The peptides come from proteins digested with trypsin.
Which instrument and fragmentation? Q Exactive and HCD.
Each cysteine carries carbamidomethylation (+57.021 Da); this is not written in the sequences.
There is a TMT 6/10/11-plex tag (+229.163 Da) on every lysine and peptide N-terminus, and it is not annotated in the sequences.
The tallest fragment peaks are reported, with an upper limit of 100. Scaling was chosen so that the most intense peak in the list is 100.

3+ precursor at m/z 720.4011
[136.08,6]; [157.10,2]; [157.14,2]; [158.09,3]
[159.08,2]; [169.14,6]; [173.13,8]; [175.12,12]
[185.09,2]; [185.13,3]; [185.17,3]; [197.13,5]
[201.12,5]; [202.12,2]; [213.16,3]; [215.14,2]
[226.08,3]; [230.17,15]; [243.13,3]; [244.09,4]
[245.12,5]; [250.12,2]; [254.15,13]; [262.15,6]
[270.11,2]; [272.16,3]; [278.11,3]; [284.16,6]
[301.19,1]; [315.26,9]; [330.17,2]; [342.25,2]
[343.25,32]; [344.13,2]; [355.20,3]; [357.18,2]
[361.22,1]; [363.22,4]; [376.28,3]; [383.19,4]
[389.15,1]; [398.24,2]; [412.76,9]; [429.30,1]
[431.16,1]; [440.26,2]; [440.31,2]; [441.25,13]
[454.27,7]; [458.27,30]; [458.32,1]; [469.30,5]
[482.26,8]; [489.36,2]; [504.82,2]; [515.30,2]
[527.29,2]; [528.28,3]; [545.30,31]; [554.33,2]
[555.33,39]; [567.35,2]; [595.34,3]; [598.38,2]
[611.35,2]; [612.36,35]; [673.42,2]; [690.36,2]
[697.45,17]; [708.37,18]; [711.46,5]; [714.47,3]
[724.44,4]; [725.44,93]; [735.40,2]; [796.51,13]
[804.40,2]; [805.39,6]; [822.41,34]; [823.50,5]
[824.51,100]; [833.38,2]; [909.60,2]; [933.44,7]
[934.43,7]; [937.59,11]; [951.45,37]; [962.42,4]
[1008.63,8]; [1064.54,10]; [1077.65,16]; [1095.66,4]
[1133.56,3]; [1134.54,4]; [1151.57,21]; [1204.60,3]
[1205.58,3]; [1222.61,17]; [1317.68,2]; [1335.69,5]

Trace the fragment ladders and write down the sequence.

The precursor m/z of 720.4011 at charge 3+ translates to a neutral mass of 2158.181 Da.

y ladder, read from the C-terminal end, beginning with water plus a proton (19.018):
y1 175.12: +156.10 = R
y2 262.15: +87.03 = S
y3 361.22: +99.07 = V
y4 458.27: +97.05 = P
y5 545.30: +87.03 = S
y6 708.37: +163.07 = Y
y7 822.41: +114.04 = N
y8 951.45: +129.04 = E
y9 1064.54: +113.09 = L/I
y10 1151.57: +87.03 = S
y11 1222.61: +71.04 = A
y12 1335.69: +113.08 = L/I
From the last y ion up to MH+: 823.50 = an unresolved gap

b series | from N-terminus | start H+ (1.007):
b1 343.25: +342.24 = L/I with the terminal +229.16
b2 440.31: +97.06 = P
b3 555.33: +115.02 = a mass that would fit D
b4 612.36: +57.03 = G
b5 725.44: +113.08 = L/I
b6 824.51: +99.07 = V
b7 937.59: +113.08 = L/I
b8 1008.63: +71.04 = A
b9 1095.66: +87.03 = S

So far the sequence reads LP[gap 115.02]GLVLASLENYSPVSR, with masses in place of the unread parts. L stands for leucine or isoleucine, which have the same mass.

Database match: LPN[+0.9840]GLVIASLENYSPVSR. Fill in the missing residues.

115.02 = N[+0.9840] (calculated 115.027)
Whole peptide: calculated 2158.184 Da, measured 2158.181.

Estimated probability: 99%
Explained peaks:
| m/z | ion |
|---|---|
| 175.12 | y_1 |
| 262.15 | y_2 |
| 361.22 | y_3 |
| 458.27 | y_4 |
| 545.30 | y_5 |
| 708.37 | y_6 |
| 822.41 | y_7 |
| 951.45 | y_8 |
| 1064.54 | y_9 |
| 1151.57 | y_10 |
| 1222.61 | y_11 |
| 1335.69 | y_12 |
| 343.25 | b_1 |
| 440.31 | b_2 |
| 555.33 | b_3 |
| 612.36 | b_4 |
| 725.44 | b_5 |
| 824.51 | b_6 |
| 937.59 | b_7 |
| 1008.63 | b_8 |
| 1095.66 | b_9 |
| 158.09 | y_1-17 |
| 245.12 | y_2-17 |
| 440.26 | y_4-18 |
| 441.25 | y_4-17 |
| 527.29 | y_5-18 |
| 528.28 | y_5-17 |
| 690.36 | y_6-18 |
| 804.40 | y_7-18 |
| 805.39 | y_7-17 |
| 933.44 | y_8-18 |
| 934.43 | y_8-17 |
| 1133.56 | y_10-18 |
| 1134.54 | y_10-17 |
| 1204.60 | y_11-18 |
| 1205.58 | y_11-17 |
| 1317.68 | y_12-18 |
| 1077.65 | b_9-18 |
| 315.26 | a_1 |
| 697.45 | a_5 |
| 796.51 | a_6 |
| 909.60 | a_7 |
| 157.10 | int SP-28 |
| 157.14 | int IA-28 |
| 159.08 | int AS |
| 169.14 | int PV-28 |
| 173.13 | int SL-28 |
| 185.09 | int SP |
| 185.13 | int IA |
| 185.17 | int LV-28 |
| 197.13 | int PV |
| 201.12 | int SL |
| 213.16 | int LV |
| 215.14 | int LE-28 |
| 226.08 | int EN-18 |
| 243.13 | int LE |
| 244.09 | int EN |
| 250.12 | int NY-28 |
| 254.15 | int IAS-18 |
| 270.11 | int PN[+0.9840]G |
| 272.16 | int IAS |
| 278.11 | int NY |
| 284.16 | int SPV |
| 330.17 | int SLE |
| 357.18 | int LEN |
| 383.19 | int PN[+0.9840]GL |
| 482.26 | int PN[+0.9840]GLV |
| 595.34 | int PN[+0.9840]GLVI |
| 136.08 | Y immonium |
| 230.17 | cleaved tag |